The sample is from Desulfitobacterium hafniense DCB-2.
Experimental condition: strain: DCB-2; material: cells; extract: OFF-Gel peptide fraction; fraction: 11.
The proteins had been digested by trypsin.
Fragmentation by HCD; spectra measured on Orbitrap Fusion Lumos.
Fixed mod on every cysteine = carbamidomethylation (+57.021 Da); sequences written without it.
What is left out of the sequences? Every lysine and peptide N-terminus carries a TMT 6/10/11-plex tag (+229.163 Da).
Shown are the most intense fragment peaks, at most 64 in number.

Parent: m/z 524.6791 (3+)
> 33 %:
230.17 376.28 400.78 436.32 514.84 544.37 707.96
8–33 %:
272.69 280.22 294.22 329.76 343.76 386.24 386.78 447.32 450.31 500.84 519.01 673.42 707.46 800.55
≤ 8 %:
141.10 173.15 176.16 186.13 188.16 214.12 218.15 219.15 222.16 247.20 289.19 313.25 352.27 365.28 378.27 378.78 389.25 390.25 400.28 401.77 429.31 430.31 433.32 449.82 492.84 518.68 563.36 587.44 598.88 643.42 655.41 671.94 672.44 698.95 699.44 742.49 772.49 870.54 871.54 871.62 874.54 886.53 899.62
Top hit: KVNVEPAK 99%
Modifications: only the fixed ones; Elemental formula: C63[13C]12H129N14[15N]3O18; Precursor error: +8.9 ppm; Bond coverage: 7 of 7; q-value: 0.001; Protein: ATP-dependent RNA helicase CshA (Dhaf_3118, B8G080); Protein's organism: Desulfitobacterium hafniense
Matched peaks: 376.28 y1; 447.32 y2; 544.37 y3; 272.69 y3(2+); 673.42 y4; 772.49 y5; 886.53 y6; 587.44 b1; 294.22 b1(2+); 343.76 b2(2+); 800.55 b3; 400.78 b3(2+); 899.62 b4; 450.31 b4(2+); 514.84 b5(2+); 563.36 b6(2+); 598.88 b7(2+); 429.31 y2-18; 655.41 y4-18; 871.62 a4; 518.68 p-18(3+); 519.01 p-17(3+); 186.13 VN-28 internal; 214.12 VN internal; 230.17 whole tag